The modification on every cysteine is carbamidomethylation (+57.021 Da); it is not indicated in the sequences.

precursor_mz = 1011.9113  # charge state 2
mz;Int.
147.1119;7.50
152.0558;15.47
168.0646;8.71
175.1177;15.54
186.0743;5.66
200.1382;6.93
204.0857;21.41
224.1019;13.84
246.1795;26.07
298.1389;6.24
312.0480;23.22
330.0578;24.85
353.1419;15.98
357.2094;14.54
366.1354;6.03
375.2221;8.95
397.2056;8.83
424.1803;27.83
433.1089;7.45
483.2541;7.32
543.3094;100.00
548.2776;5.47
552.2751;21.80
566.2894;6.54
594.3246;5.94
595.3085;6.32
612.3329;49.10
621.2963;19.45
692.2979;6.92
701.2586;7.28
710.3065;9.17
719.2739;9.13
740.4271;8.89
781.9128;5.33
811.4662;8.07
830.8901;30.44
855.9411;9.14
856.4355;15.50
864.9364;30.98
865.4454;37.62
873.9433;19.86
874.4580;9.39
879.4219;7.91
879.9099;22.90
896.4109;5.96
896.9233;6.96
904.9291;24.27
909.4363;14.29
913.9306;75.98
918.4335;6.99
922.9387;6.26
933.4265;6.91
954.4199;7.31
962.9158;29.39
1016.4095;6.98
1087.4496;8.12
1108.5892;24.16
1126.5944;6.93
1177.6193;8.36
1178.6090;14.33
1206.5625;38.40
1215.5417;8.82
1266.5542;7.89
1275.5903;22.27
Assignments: 543.3094 y5, 612.3329 y6-H3PO4, 1206.5625 y11, 830.8901 y16-H3PO4(2+), 962.9158 parent-H3PO4(2+), 424.1803 b5-H3PO4, 246.1795 y2, 1108.5892 y11-H3PO4, 1275.5903 y12-H3PO4, 552.2751 b6-H3PO4, 353.1419 b4-H3PO4, 357.2094 y3-H2O, 909.4363 y8, 224.1019 b3-H3PO4, 710.3065 y6, 719.2739 b7-H3PO4, 375.2221 y3, 740.4271 y7-H3PO4, 397.2056 internal PAEV, 1215.5417 b12-H3PO4, 811.4662 y8-H3PO4, 879.4219 y17-H3PO4(2+), 147.1119 y1, 433.1089 b4-H2O, 483.2541 internal PGEAK, 1016.4095 b10-H3PO4, 200.1382 internal AK, 692.2979 y6-H2O, 298.1389 internal PAE
Interpretation: S(+79.97)PGEAKS(+79.97)PAEAKS(+79.97)PAEVK (confident)
Molecular formula: C76H130N21O37P3
Calculated mass: 2021.8149 Da
Error: -3.4 ppm
Intensity explained: 52%
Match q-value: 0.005
Protein match: Neurofilament heavy polypeptide (Nefh, P16884)
Observed mass: 2021.808 Da
Stretches of unproven order: S1-S7, P8-E10, A11-K12, P14-A15

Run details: Organisms in this study: Macaca mulatta and Rattus norvegicus. Proteins were digested with trypsin. The mass spectrometer was Q Exactive.